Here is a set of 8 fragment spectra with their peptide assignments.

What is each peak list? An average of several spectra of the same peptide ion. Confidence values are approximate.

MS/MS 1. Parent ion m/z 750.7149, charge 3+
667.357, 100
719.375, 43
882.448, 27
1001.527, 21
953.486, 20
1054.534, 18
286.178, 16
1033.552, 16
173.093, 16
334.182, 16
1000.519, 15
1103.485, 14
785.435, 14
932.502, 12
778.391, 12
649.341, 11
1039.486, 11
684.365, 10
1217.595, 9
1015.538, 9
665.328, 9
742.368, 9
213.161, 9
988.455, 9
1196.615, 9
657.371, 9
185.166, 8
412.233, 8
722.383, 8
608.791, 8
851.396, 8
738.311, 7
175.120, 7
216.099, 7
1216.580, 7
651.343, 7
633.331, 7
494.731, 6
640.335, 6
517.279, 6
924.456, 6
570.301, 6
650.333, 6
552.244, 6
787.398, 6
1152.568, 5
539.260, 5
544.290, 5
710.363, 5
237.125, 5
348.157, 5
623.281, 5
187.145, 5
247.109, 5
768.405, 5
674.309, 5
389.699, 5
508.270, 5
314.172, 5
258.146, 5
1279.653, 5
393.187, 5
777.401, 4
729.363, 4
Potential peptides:
1. KTWQLQFTYTASQPGTHQK	99%
Intensity explained: 54%
Bond coverage: 11 of 18
Order taken from the database: K1-Q4, S12-Q13, G15-T16, H17-K19
Explained peaks: 667.357 (y6); 882.448 (y8); 953.486 (y9); 1054.534 (y10); 1033.552 (b8); 173.093 (internal TA); 334.182 (y6²⁺); 785.435 (b6); 932.502 (b7); 778.391 (y7-NH3); 649.341 (b10²⁺); 1217.595 (y11); 1015.538 (b8-H2O); 1196.615 (b9); 657.371 (b5); 412.233 (y3); 216.099 (internal SQ); 517.279 (b8²⁺); 570.301 (y5); 650.333 (y6-NH3); 544.290 (b4); 768.405 (b6-NH3); 389.699 (y7-NH3²⁺); 508.270 (b8-H2O²⁺); 258.146 (y2-NH3); 1279.653 (b10-H2O); 393.187 (internal PGTH); 777.401 (y7-H2O)

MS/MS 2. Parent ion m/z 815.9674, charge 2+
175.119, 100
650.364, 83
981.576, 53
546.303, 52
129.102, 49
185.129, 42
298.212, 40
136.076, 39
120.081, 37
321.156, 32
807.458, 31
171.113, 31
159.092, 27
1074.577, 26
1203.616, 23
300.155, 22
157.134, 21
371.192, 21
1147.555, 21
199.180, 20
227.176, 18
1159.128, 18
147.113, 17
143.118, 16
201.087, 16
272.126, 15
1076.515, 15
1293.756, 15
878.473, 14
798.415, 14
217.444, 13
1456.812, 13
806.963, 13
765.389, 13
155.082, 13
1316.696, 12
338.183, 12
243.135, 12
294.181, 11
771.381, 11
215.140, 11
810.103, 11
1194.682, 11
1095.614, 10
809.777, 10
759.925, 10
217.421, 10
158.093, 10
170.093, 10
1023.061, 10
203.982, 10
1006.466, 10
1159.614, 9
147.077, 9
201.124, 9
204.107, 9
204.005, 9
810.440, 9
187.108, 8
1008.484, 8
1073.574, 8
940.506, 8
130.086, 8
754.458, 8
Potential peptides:
1. LALLEGRLDNVVYR	99%
Intensity explained: 59%
Bond coverage: 10 of 13
Order taken from the database: L1-A2, L4-E5, G6-R7
Explained peaks: 175.119 (y1); 650.364 (y5); 981.576 (b9); 546.303 (y9²⁺); 185.129 (b2); 298.212 (b3); 136.076 (imm Y); 321.156 (y2-NH3); 807.458 (p-NH3²⁺); 1074.577 (y9-NH3); 1203.616 (y10-NH3); 300.155 (internal LEG); 157.134 (a2); 199.180 (internal LL-CO); 227.176 (internal LL); 1293.756 (b12); 878.473 (y7); 1456.812 (b13); 806.963 (p-H2O²⁺); 765.389 (y6); 1316.696 (y11-NH3); 338.183 (y2); 243.135 (internal LE); 215.140 (internal LE-CO); 1194.682 (b11); 1095.614 (b10); 158.093 (y1-NH3)

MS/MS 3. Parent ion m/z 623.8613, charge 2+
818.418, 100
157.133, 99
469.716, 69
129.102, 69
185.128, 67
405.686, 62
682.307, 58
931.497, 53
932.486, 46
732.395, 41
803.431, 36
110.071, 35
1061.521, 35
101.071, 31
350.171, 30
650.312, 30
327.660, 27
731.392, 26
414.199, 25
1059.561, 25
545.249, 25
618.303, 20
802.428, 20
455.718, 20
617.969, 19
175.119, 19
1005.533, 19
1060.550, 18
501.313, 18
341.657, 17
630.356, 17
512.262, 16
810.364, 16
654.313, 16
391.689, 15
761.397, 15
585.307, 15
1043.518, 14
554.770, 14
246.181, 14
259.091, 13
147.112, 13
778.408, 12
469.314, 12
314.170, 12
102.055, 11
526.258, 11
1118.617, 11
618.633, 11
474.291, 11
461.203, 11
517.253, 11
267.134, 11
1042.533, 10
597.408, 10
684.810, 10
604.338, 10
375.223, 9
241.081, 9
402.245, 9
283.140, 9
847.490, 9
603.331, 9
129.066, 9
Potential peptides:
1. KLNIKPGQTTF	90%
Intensity explained: 11%
Bond coverage: 5 of 10
Order taken from the database: N3-I4, P6-T9, T10-F11
Explained peaks: 101.071 (imm Q); 350.171 (y3-H2O); 650.312 (y6); 1005.533 (y9); 778.408 (y7); 469.314 (b4); 1118.617 (y10); 267.134 (y2); 597.408 (b5)

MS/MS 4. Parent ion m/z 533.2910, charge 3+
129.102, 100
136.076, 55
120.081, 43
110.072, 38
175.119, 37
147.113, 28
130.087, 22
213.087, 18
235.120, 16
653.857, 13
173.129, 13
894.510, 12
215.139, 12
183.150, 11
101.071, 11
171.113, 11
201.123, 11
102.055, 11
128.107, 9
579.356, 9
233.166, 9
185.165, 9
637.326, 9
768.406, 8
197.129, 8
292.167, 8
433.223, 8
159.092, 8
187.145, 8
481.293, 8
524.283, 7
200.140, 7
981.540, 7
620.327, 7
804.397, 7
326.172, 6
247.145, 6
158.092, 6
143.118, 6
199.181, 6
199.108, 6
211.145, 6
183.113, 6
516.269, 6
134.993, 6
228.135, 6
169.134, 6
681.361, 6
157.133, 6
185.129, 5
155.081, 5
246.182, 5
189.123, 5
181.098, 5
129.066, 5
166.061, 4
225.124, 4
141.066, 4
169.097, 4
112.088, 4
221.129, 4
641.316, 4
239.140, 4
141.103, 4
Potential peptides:
1. KYPDISPSHLDVVK	90%
Intensity explained: 41%
Bond coverage: 6 of 13
Order taken from the database: K1-Y2, P3-I5, P7-D11
Explained peaks: 129.102 (y1-H2O); 136.076 (imm Y); 110.072 (imm H); 147.113 (y1); 130.087 (y1-NH3); 653.857 (y12²⁺); 173.129 (y3²⁺); 894.510 (y8); 292.167 (b2); 981.540 (y9); 326.172 (internal PDI); 246.182 (y2)

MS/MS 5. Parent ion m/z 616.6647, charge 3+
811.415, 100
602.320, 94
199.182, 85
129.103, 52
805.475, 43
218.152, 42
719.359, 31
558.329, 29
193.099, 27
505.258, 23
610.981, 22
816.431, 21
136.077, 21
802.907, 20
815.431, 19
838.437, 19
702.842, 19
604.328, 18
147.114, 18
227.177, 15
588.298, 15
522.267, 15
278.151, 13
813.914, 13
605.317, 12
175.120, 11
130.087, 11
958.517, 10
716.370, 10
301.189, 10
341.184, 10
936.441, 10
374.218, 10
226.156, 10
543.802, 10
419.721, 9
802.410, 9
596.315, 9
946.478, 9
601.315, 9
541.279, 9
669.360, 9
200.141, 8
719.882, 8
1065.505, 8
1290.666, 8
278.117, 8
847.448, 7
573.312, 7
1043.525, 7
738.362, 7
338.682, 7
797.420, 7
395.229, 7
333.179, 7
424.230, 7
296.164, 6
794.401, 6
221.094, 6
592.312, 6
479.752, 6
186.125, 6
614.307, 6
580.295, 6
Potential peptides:
1. LIPRGPGNPMEQPKDAK	99%
Intensity explained: 49%
Bond coverage: 8 of 16
Order taken from the database: P3-N8, E11-Q12, P13-K14
Explained peaks: 811.415 (y15²⁺); 199.182 (a2); 129.103 (y1-H2O); 805.475 (b8); 218.152 (y2); 558.329 (y5); 802.907 (y15-NH3²⁺); 815.431 (y7); 147.114 (y1); 227.177 (b2); 522.267 (y9²⁺); 130.087 (y1-NH3); 341.184 (internal PKD); 226.156 (internal PK); 802.410 (y15-H2O²⁺); 946.478 (y8); 541.279 (y15³⁺); 669.360 (y6-NH3); 200.141 (y2-H2O); 1290.666 (b12); 1043.525 (y9); 797.420 (y7-H2O); 333.179 (y3)

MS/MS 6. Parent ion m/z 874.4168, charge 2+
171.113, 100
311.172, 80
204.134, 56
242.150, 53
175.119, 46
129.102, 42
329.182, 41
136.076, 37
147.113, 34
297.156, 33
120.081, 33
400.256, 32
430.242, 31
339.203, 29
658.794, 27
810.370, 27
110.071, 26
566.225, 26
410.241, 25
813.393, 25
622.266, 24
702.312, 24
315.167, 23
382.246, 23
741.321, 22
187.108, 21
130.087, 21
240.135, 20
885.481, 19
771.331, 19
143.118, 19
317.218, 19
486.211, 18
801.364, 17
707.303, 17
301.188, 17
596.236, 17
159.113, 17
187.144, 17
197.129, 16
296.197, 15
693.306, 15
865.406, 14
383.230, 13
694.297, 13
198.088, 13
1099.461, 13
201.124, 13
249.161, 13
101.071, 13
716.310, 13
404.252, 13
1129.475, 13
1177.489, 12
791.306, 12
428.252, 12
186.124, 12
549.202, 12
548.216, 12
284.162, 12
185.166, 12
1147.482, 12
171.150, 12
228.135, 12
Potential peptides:
1. LGASVVGFSDSANTSLGK + a potassium ion in place of a proton (+37.956 Da) (site open)	99%
Explained peaks: 171.113 (b2); 311.172 (b4-H2O); 204.134 (y2); 242.150 (b3); 129.102 (y1-H2O); 329.182 (b4); 147.113 (y1); 120.081 (imm F); 400.256 (a5); 410.241 (b5-H2O); 315.167 (internal GASV); 187.108 (y2-NH3); 130.087 (y1-NH3); 143.118 (a2); 317.218 (y3); 301.188 (a4); 865.406 (p-H2O²⁺); 404.252 (y4); 428.252 (b5); 186.124 (y2-H2O)

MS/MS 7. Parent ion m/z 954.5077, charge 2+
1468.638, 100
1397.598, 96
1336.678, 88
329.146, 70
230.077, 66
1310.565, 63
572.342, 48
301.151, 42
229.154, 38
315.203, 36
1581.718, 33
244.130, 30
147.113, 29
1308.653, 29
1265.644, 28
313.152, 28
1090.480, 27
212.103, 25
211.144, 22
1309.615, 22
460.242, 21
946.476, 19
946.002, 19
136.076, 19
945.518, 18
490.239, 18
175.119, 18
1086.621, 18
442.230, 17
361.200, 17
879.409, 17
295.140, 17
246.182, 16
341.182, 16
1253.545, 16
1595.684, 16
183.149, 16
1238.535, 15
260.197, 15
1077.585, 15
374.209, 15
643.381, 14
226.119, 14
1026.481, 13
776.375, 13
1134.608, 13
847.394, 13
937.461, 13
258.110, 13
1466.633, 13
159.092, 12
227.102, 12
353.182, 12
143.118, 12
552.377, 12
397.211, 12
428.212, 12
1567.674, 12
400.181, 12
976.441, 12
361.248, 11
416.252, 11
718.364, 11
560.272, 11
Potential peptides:
1. LFSRVETMLGMAPNTLK	90%
Intensity explained: 23%
Bond coverage: 7 of 16
Order taken from the database: L1-L9, P13-N14
Explained peaks: 1336.678 (b12); 572.342 (y5); 147.113 (y1); 1265.644 (b11); 313.152 (internal PNT); 946.476 (b8-H2O); 946.002 (p-NH3²⁺); 945.518 (p-H2O²⁺); 295.140 (internal PNT-H2O); 260.197 (y2); 1077.585 (b9); 643.381 (y6); 1134.608 (b10); 361.248 (y3)

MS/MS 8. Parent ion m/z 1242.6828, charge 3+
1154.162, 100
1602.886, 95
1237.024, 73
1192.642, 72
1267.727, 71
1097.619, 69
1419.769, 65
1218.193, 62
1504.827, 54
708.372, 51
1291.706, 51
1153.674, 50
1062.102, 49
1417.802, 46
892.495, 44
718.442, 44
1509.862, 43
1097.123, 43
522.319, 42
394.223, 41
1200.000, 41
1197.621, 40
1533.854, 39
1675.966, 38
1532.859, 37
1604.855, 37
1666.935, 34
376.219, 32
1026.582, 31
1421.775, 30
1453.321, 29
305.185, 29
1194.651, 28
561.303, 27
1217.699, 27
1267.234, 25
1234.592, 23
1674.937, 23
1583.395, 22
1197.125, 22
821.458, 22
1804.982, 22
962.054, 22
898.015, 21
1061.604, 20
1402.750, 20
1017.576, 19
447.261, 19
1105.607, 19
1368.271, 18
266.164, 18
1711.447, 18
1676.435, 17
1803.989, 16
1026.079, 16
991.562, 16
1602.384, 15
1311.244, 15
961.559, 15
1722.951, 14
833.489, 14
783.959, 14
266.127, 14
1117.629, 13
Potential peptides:
1. KHQKPVPALN[+0.9840]QPGGIVEKEAAIQVSNVAIFNAATGK	99%
Intensity explained: 80%
Bond coverage: 24 of 35
Order taken from the database: P5-V6, P7-I15, T34-K36
Explained peaks: 1154.162 (b22²⁺); 1602.886 (y32²⁺); 1237.024 (p-NH3³⁺); 1192.642 (y12); 1267.727 (b24²⁺); 1097.619 (b21²⁺); 1419.769 (y14); 1218.193 (b23²⁺); 1504.827 (y30²⁺); 708.372 (y7); 1291.706 (y13); 1062.102 (b20²⁺); 1417.802 (b27²⁺); 892.495 (y9); 718.442 (b6); 1509.862 (b29²⁺); 522.319 (b4); 394.223 (b3); 1200.000 (y35³⁺); 1533.854 (y15+i); 1675.966 (b32²⁺); 1532.859 (y15); 1666.935 (y33²⁺); 376.219 (y4); 1026.582 (b19²⁺); 1453.321 (b28²⁺); 305.185 (y3); 561.303 (y6); 1674.937 (y17); 1583.395 (b30²⁺); 821.458 (y8); 1804.982 (y18+i); 962.054 (b18²⁺); 898.015 (b17²⁺); 1402.750 (y14-NH3); 1017.576 (b19-H2O²⁺); 447.261 (y5); 1105.607 (y11); 1368.271 (b26²⁺); 266.164 (b2); 1711.447 (b33²⁺); 1803.989 (y18); 991.562 (y10); 1311.244 (b25²⁺); 833.489 (b16²⁺); 783.959 (b15²⁺); 266.127 (internal HQ)

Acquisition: The sample derives from Escherichia coli. Fragmentation method: HCD.